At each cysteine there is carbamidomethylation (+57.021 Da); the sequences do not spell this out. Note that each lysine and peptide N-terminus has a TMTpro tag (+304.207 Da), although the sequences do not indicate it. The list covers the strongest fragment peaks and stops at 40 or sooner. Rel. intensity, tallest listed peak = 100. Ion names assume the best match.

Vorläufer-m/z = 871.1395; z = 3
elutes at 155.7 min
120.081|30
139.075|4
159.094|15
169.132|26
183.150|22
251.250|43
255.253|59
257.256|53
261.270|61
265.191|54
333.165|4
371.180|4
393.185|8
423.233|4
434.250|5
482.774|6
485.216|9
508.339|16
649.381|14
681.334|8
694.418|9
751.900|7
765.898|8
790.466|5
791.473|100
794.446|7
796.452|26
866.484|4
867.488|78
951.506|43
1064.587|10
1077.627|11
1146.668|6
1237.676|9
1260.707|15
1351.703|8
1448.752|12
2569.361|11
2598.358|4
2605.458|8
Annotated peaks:
mz,ion
508.339,y2
694.418,y3
791.473,y4
951.506,y5
1064.587,y6
1260.707,y8
649.381,b4
796.452,b5
867.488,b6
1077.627,b8
1351.703,b10
1448.752,b11
485.216,int(PICN)
681.334,int(PICNPV)
120.081,F immonium
159.094,W immonium
Likeliest peptide: SVSAFAPICNPVLCPWGK
Assignment confidence: very high
PTMs: only the fixed ones
Calculated monoisotopic mass: 2610.3948 Da
Precursor mass error: +0.7 ppm
Intensity explained: 49%
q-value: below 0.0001
Stretches of unproven order: S1-A4, P7-I8, C9-N10, G17-K18

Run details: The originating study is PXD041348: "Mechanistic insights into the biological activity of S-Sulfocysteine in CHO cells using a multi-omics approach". organism=Cricetulus griseus. Experimental condition: run type: fraction series; strain: CHO-K1 GS; material: cells; extract: tryptic peptides, high pH reversed-phase fraction; fraction: fraction 4. Protein cleavage by trypsin. Analysis was carried out on timsTOF Pro.